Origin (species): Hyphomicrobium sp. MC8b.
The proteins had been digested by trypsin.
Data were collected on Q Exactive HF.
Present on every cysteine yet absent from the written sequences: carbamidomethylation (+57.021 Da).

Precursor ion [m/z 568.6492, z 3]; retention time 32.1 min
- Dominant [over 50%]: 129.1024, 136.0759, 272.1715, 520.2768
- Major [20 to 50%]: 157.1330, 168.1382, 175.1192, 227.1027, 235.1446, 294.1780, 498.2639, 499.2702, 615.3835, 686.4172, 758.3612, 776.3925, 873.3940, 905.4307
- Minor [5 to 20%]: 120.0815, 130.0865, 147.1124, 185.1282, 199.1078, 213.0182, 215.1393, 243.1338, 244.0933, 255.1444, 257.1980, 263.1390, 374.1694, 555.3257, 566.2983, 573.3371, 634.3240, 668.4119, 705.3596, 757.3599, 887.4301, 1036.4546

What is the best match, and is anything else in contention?
KKGSTIALEAANPEFK
Match confidence: near certain

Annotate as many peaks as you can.
120.0815 -> imm. F, 129.1024 -> b2^2, 130.0865 -> y1-NH3, 147.1124 -> y1, 257.1980 -> b2, 294.1780 -> y2, 374.1694 -> int. PEF, 520.2768 -> y4, 615.3835 -> b6, 634.3240 -> y5, 668.4119 -> b7-H2O, 686.4172 -> b7, 705.3596 -> y6, 776.3925 -> y7, 887.4301 -> y8-H2O, 905.4307 -> y8

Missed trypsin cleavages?
The enzyme failed to cut after K1 and K2, giving a count of 2.